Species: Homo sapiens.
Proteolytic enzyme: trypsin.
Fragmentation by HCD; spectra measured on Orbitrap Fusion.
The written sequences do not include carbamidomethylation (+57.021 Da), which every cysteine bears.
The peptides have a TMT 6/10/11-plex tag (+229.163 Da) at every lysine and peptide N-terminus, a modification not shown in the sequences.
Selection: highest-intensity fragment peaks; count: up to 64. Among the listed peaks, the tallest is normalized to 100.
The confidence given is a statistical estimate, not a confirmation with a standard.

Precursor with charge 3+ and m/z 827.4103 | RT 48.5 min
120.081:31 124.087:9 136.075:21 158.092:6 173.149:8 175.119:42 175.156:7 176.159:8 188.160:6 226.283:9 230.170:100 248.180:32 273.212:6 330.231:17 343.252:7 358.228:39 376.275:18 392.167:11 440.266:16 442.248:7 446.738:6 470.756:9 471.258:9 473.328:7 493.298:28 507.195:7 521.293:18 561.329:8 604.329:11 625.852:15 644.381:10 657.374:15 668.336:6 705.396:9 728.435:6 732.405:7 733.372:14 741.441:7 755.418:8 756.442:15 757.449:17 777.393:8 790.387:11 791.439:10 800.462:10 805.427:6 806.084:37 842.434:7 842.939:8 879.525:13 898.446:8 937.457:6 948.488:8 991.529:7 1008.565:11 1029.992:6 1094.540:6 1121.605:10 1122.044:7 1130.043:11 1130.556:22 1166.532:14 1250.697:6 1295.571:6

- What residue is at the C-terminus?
  R (arginine).

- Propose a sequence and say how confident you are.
  QYM[+15.9949]EGFNDELEAFKER 99%

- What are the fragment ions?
  cleaved tag 230.170, y1 175.119, b1 358.228, imm F 120.081, a2 493.298, imm Y 136.075, b2 521.293, a1 330.231, y5^2 440.266, y8^2 625.852, b8-64 1166.532, b4-64 733.372, y5 879.525, b3-64 604.329, y6 1008.565, y12^2 M+1 842.939, y7^2 561.329, y13-17^2 898.446, y12^2 842.434, y6-17 991.529, b9-64 1295.571, b3 668.336, b6-64 937.457, y8 1250.697, y1-17 158.092

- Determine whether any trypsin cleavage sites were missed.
  The missed-cleavage count is 1, with no cut after K14.

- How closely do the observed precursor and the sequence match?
  Error in ppm: -0.2 (calculated m/z 827.4105).

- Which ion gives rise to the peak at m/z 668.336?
  m/z 668.336, ion b3, the first 3 residues (QYM), charge 1+.